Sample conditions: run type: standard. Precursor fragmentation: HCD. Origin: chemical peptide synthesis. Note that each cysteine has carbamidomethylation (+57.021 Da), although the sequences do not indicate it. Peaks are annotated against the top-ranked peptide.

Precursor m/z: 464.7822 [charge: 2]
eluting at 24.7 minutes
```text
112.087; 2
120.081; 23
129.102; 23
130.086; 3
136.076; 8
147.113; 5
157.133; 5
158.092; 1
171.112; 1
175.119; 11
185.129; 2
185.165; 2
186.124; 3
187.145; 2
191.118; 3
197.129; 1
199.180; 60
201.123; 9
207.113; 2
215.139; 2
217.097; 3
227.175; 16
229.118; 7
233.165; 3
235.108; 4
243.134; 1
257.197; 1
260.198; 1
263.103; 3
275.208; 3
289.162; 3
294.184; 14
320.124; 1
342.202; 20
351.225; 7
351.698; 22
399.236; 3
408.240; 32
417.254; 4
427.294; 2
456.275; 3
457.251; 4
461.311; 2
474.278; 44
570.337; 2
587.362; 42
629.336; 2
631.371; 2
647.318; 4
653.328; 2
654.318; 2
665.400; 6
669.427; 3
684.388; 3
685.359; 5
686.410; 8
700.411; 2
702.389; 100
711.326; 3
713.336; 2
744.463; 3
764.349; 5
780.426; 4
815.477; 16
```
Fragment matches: y1 +R 175.12, y2 +N 289.16, y3 +K 417.25, y4 +G 474.28, y5 +L 587.36, y5^2 294.18, y6 +D 702.39, y6^2 351.70, y7 +L 815.48, y7^2 408.24, b2 +LL 227.18, b3 +D 342.20, y1-NH3 158.09, y4-NH3 457.25, y5-NH3 570.34, y6-NH3 685.36, y7-H2O^2 399.24, a2 199.18, internal LG 171.11, internal GK 186.12, internal LD-CO 201.12, internal LD 229.12, imm(R-NH3) 112.09
Top hit: LLDLGKNR, secure, 99%
Modifications: none
Mass error: -0.3 ppm
Intensity explained: 71%
Order not fixed by the main ion series: none